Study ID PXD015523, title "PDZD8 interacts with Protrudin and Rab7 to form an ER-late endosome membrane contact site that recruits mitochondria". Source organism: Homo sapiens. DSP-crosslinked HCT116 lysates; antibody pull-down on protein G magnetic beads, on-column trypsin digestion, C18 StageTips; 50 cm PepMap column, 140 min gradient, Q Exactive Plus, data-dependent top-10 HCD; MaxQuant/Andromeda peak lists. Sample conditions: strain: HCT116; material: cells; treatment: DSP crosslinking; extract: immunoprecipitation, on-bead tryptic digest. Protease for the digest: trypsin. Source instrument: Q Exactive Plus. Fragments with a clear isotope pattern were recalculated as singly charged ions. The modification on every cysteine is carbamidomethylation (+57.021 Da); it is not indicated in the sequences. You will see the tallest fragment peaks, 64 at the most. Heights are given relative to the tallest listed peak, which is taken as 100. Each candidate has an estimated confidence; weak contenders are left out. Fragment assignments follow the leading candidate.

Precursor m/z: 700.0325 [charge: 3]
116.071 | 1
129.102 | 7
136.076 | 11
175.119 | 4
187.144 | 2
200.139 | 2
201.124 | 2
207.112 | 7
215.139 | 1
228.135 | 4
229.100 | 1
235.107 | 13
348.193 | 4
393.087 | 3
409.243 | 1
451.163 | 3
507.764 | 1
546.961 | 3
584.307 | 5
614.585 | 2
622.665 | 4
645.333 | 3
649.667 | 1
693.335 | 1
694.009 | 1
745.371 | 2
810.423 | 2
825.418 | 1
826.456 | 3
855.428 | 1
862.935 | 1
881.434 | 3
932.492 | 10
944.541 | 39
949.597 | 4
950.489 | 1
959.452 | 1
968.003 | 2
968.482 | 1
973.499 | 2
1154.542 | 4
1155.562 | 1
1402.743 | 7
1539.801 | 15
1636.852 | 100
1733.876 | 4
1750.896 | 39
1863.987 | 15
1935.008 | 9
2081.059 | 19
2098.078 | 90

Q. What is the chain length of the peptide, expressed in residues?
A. It contains 17 residues.

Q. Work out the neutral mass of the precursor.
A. The expression (m/z − 1.00728) × 3 evaluates to 2097.076 Da.

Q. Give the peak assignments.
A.
175.119	y1 +R
944.541	y7
645.333	y10 2+ +TED
1402.743	y11 +L
1539.801	y12 +H
1636.852	y13 +P
1750.896	y14 +N
584.307	y14 3+
1863.987	y15 +I
932.492	y15 2+
1935.008	y16 +A
968.003	y16 2+
235.107	b2 +YA
348.193	b3 +I
1154.542	b10
810.423	y13-NH3 2+
1733.876	y14-NH3
207.112	a2
2098.078	parent
187.144	LT-CO internal
200.139	IN-CO internal
215.139	LT internal
228.135	IN internal
136.076	immonium Y

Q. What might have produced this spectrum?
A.
1) YAINPHLTEDQRFPQLR: very strong, 99%